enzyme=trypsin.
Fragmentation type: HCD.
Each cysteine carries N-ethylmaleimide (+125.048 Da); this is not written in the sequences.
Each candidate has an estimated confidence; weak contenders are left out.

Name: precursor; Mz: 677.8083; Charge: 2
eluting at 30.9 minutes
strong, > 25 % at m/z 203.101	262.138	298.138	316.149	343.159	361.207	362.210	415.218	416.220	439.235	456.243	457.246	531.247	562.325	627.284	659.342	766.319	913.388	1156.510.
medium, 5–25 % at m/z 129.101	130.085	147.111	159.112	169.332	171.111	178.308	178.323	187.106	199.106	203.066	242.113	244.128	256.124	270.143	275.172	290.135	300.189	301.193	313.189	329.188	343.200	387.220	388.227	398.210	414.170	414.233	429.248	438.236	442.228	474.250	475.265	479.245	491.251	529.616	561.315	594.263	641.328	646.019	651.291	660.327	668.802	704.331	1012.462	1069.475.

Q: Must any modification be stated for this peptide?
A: Yes, it has deamidation on N7.

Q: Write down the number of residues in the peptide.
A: Residue count: 14.

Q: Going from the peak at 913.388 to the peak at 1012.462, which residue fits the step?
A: The gap equals 99.074 and corresponds to valine (V), which has a residue mass of 99.068.

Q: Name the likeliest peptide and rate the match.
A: TPSGVFN[Deamidated]GDSGSTK
Chance of being right: 99%
Other possibilities: none close

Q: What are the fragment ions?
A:
147.11: y1+
479.25: y5+
594.26: y6+
651.29: y7+
766.32: y8+
913.39: y9+
1012.46: y10+
1069.48: y11+
1156.51: y12+
627.28: y13++
199.11: b2+
343.16: b4+
442.23: b5+
704.33: b7+
129.10: y1-H2O+
130.09: y1-NH3+
171.11: a2+
414.23: a5+
668.80: parent-H2O++
242.11: PSG internal
244.13: SGV internal

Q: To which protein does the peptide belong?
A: Uncharacterized protein (FGENESH: predicted gene_8.354, A0A0K3CI42, Rhodotorula toruloides), residues 27 to 40.

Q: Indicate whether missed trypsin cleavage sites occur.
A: There are none.

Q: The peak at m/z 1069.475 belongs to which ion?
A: You are looking at y11+ at m/z 1069.475, which corresponds to the last 11 residues (GVFNGDSGSTK), charge 1+.

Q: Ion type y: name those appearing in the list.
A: y1, y5, y6, y7, y8, y9, y10, y11, y12 and y13.